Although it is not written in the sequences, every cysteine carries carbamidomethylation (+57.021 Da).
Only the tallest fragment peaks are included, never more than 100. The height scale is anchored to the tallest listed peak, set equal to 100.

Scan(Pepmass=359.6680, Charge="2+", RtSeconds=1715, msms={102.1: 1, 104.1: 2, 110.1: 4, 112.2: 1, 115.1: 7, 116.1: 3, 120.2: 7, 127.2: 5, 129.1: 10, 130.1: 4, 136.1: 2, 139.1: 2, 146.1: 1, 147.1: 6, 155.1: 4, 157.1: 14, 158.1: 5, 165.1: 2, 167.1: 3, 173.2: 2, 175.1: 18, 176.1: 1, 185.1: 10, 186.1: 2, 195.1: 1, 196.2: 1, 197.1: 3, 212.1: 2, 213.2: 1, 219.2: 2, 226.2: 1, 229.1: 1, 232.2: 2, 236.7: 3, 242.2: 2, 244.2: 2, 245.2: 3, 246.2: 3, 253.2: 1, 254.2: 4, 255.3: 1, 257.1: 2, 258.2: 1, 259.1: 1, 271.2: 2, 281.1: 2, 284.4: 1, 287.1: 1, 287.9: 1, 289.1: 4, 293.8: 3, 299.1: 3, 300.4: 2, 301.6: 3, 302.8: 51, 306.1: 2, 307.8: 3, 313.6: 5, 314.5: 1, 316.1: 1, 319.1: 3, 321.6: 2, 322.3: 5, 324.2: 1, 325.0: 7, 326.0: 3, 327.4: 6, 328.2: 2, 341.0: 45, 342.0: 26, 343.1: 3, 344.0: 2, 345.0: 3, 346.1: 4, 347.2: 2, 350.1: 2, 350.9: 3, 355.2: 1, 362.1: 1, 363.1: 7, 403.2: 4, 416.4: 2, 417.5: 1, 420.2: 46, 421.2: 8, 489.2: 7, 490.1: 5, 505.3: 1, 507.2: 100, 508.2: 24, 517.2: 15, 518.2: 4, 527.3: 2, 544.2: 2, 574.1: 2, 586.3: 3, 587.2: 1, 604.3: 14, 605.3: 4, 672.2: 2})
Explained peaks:
175.1: y_1 +R
306.1: y_2 +M
363.1: y_3 +G
420.2: y_4 +G
507.2: y_5 +S
604.3: y_6 +P
302.8: y_6^2
115.1: b_2 +GG
212.1: b_3 +P
299.1: b_4 +S
157.1: y_1-18
289.1: y_2-17
403.2: y_4-17
489.2: y_5-18
586.3: y_6-18
104.1: M immonium
421.2: y_4+i
508.2: y_5+i
605.3: y_6+i
Proposed peptide: GGPSGGMR (0.99)
Theoretical neutral mass: 717.3228 Da
Error: -1.9 ppm
Explained intensity: 52%
Cleavages seen: 6 of 7
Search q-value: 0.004
Protein: Ras GTPase-activating protein-binding protein 1 (G3bp1, P97855)
Taxon: Mus musculus

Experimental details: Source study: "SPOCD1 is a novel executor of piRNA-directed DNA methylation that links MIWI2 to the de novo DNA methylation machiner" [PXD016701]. The sample was taken from Mus musculus. Experimental condition: material: foetal testis; time: embryonic day 16.5; genotype: wild type; treatment: benzonase; extract: anti-HA immunoprecipitation. The proteins had been digested by trypsin. Instrument and fragmentation method: Orbitrap Fusion Lumos, HCD. Fragment m/z values are accurate only to about 0.5.